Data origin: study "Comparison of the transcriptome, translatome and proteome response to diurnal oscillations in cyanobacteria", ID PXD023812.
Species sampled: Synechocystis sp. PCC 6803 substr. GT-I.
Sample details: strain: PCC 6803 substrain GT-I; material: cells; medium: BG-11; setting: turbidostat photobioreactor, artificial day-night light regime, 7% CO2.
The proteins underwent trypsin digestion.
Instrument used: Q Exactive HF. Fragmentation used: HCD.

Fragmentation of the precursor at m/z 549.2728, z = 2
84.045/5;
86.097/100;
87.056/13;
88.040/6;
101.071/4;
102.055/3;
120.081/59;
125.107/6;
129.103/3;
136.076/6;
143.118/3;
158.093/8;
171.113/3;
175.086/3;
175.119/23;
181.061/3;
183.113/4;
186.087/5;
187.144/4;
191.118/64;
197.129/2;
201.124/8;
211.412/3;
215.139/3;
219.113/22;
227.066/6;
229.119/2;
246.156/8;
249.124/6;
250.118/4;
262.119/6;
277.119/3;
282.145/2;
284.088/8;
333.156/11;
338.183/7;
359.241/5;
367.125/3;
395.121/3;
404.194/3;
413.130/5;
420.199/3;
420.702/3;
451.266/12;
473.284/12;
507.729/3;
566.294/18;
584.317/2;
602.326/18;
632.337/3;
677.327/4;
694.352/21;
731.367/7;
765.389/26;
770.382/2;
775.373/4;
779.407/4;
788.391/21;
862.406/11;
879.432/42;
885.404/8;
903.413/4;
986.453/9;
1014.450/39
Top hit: AFNAQDLYR
Estimated confidence: 99%
Mods: none | Calculated mass: 1096.5302 Da | Explained intensity: 67% | Bonds covered: 7 of 8 | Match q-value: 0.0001 | Source protein: Putative RNA methyltransferase slr0064 (slr0064, Q55156) | Protein positions: 76-84 | Organism: Synechocystis sp. | Precursor neutral mass: 1096.531 Da
Peaks accounted for: 175.12 is y1, 338.18 is y2, 451.27 is y3, 566.29 is y4, 694.35 is y5, 765.39 is y6, 879.43 is y7, 219.11 is b2, 333.16 is b3, 404.19 is b4, 158.09 is y1-NH3, 677.33 is y5-NH3, 862.41 is y7-NH3, 191.12 is a2, 186.09 is internal NA, 201.12 is internal DL-CO, 229.12 is internal DL, 262.12 is internal FN, 84.05 is imm Q-NH3, 86.10 is imm L/I, 87.06 is imm N, 88.04 is imm D, 101.07 is imm Q, 120.08 is imm F, 136.08 is imm Y